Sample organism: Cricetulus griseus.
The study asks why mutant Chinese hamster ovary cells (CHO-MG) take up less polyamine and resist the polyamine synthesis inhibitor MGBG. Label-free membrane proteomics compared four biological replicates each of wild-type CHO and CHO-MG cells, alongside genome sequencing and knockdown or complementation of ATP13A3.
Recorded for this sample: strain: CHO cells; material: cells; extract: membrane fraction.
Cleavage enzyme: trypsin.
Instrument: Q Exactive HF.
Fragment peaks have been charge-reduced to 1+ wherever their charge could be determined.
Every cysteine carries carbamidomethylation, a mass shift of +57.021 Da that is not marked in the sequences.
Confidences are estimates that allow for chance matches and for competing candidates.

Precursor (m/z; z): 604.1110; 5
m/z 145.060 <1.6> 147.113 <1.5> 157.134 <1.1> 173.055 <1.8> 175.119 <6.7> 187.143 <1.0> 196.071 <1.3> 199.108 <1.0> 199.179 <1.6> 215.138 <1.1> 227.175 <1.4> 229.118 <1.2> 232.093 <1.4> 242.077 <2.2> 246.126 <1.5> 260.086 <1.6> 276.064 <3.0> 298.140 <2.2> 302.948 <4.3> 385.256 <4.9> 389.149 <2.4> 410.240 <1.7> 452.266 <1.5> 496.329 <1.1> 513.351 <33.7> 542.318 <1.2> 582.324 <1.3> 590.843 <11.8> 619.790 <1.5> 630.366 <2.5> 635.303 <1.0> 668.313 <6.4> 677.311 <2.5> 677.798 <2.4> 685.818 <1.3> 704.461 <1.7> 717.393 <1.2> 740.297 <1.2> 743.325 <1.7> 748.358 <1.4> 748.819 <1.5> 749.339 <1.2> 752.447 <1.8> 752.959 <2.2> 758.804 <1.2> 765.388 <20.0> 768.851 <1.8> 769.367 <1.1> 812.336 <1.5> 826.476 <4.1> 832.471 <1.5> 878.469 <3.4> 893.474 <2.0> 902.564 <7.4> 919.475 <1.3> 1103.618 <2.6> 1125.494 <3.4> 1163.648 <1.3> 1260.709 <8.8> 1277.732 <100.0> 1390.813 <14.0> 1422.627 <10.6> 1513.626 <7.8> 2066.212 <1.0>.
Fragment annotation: -
Proposed peptide: none found
Precursor neutral mass: 3015.519 Da